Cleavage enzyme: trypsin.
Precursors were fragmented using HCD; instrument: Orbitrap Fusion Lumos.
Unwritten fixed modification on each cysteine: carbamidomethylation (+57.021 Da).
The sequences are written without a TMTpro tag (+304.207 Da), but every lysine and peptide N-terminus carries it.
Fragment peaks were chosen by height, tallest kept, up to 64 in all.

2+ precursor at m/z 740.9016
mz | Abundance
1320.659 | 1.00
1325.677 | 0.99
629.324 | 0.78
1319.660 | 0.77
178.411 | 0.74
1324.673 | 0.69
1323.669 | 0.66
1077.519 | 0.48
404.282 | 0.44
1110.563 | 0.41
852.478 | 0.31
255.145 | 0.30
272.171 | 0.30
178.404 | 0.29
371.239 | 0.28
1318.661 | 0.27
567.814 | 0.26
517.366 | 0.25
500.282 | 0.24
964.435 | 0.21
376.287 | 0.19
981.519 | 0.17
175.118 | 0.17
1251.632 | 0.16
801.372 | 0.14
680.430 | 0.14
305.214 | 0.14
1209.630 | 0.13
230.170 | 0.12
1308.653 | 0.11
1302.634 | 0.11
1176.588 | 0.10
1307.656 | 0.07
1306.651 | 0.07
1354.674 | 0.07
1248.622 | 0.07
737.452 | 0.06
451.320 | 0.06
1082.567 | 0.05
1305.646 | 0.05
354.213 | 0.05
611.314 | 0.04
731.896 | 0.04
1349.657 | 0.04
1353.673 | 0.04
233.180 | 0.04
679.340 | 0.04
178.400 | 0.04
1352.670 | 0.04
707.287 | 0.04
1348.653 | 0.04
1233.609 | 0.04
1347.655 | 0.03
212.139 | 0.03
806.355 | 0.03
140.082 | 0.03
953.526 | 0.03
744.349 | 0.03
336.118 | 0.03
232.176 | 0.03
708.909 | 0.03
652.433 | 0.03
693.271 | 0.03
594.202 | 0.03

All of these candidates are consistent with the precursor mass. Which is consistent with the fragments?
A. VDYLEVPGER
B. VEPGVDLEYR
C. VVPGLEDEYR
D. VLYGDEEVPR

D
Matched b and y ion counts: 3 for A, 3 for B, 3 for C and 17 for D.

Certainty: 99%
Annotation: 175.118 (y1+); 255.145 (y2-NH3+); 272.171 (y2+); 305.214 (tag ion); 336.118 (internal-YGD); 354.213 (y3-NH3+); 371.239 (y3+); 376.287 (a1+); 404.282 (b1+); 500.282 (y4+); 517.366 (b2+); 611.314 (y5-H2O+); 629.324 (y5+); 652.433 (a3+); 680.430 (b3+); 731.896 (prec-H2O++); 737.452 (b4+); 744.349 (y6+); 801.372 (y7+); 852.478 (b5+); 953.526 (a6+); 964.435 (y8+); 981.519 (b6+); 1077.519 (y9+); 1082.567 (a7+); 1110.563 (b7+); 1209.630 (b8+)